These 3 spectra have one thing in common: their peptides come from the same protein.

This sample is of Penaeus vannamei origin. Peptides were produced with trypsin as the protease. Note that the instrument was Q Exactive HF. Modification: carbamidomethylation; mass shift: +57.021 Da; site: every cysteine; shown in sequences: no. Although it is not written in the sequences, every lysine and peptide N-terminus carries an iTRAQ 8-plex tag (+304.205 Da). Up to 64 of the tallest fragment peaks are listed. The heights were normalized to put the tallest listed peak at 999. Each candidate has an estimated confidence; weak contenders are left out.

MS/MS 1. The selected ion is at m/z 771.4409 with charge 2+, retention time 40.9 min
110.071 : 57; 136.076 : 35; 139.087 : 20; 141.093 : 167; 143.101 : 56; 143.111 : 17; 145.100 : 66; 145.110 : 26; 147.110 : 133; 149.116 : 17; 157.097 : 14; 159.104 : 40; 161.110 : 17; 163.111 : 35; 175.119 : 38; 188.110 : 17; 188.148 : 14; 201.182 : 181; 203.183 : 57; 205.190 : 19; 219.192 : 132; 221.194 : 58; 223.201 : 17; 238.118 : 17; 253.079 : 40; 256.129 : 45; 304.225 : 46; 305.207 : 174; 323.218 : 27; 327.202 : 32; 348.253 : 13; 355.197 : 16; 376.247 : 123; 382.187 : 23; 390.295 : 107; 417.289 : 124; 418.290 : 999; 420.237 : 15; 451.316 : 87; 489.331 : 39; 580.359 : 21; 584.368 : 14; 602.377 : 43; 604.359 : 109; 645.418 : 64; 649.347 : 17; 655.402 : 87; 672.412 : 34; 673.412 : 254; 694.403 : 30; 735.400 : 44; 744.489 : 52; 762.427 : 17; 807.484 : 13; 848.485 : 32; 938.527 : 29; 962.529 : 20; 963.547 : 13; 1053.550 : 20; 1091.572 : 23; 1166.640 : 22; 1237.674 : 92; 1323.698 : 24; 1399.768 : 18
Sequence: ALDMLNEK (secure)
Peak identities: 451.316 is y1 | 580.359 is y2 | 694.403 is y3 | 807.484 is y4 | 938.527 is y5 | 1053.550 is y6 | 1166.640 is y7 | 376.247 is b1 | 489.331 is b2 | 604.359 is b3 | 735.400 is b4 | 848.485 is b5 | 962.529 is b6 | 1091.572 is b7 | 348.253 is a1 | 762.427 is precursor-H2O++

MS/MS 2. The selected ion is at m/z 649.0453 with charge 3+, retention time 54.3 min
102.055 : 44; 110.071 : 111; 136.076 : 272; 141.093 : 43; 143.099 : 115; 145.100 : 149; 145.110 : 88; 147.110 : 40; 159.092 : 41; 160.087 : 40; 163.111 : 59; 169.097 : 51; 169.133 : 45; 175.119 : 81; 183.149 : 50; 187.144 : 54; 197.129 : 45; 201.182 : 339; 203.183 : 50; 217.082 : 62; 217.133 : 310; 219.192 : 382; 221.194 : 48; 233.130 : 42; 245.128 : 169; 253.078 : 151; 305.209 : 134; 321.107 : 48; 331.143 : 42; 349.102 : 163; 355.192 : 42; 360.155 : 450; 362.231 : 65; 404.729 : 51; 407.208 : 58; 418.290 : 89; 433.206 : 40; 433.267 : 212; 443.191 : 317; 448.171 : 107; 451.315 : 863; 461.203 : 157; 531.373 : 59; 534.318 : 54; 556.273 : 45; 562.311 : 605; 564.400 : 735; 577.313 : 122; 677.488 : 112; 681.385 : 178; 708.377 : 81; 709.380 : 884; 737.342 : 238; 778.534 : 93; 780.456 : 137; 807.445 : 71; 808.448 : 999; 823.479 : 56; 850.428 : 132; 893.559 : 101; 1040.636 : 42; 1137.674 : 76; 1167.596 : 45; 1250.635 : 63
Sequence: GAEFVPFDTLLK (secure)
Peak identities: 451.315 is y1 | 564.400 is y2 | 677.488 is y3 | 778.534 is y4 | 893.559 is y5 | 1040.636 is y6 | 1137.674 is y7 | 362.231 is b1 | 433.267 is b2 | 562.311 is b3 | 709.380 is b4 | 808.448 is b5 | 1167.596 is b8 | 1250.635 is b9-H2O | 534.318 is a3 | 681.385 is a4 | 780.456 is a5 | 169.133 is internal VP-CO | 197.129 is internal VP | 217.082 is internal DT | 217.133 is internal PF-CO | 245.128 is internal PF | 360.155 is internal PFD | 461.203 is internal PFDT | 102.055 is immonium E | 305.209 is cleaved tag

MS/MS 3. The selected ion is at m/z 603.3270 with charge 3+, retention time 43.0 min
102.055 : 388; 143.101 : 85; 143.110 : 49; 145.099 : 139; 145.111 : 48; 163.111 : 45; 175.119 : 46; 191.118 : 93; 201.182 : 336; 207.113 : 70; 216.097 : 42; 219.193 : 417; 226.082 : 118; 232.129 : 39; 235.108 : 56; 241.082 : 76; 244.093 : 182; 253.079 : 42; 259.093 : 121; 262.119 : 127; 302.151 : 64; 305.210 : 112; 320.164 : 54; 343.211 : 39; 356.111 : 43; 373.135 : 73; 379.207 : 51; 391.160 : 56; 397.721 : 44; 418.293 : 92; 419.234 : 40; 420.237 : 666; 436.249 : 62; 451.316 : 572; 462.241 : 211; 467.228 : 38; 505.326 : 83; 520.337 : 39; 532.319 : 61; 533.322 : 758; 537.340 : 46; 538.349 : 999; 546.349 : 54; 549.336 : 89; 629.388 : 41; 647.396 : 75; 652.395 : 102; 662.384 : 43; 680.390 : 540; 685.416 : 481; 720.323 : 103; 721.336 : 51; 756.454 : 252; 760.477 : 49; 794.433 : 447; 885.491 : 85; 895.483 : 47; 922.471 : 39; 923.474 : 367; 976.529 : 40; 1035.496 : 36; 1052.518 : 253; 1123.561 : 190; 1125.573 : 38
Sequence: DIFNEEAFSK (secure)
Peak identities: 451.316 is y1 | 538.349 is y2 | 685.416 is y3 | 343.211 is y3++ | 756.454 is y4 | 885.491 is y5 | 420.237 is b1 | 533.322 is b2 | 680.390 is b3 | 794.433 is b4 | 923.474 is b5 | 1052.518 is b6 | 1123.561 is b7 | 520.337 is y2-H2O | 662.384 is b3-H2O | 1035.496 is b6-NH3 | 505.326 is a2 | 652.395 is a3 | 895.483 is a5 | 207.113 is internal FS-CO | 216.097 is internal NE-CO | 226.082 is internal NE-H2O | 235.108 is internal FS | 241.082 is internal EE-H2O | 244.093 is internal NE | 259.093 is internal EE | 262.119 is internal FN | 373.135 is internal NEE | 391.160 is internal FNE | 102.055 is immonium E | 305.210 is cleaved tag

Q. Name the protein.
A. Glyoxylate reductase/hydroxypyruvate reductase (C7M84_005443, A0A423THN1).

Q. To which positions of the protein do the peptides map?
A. ALDMLNEK (70-77), GAEFVPFDTLLK (246-257), DIFNEEAFSK (274-283).

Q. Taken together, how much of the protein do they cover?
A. Coverage: 30 of 377 residues, 8%.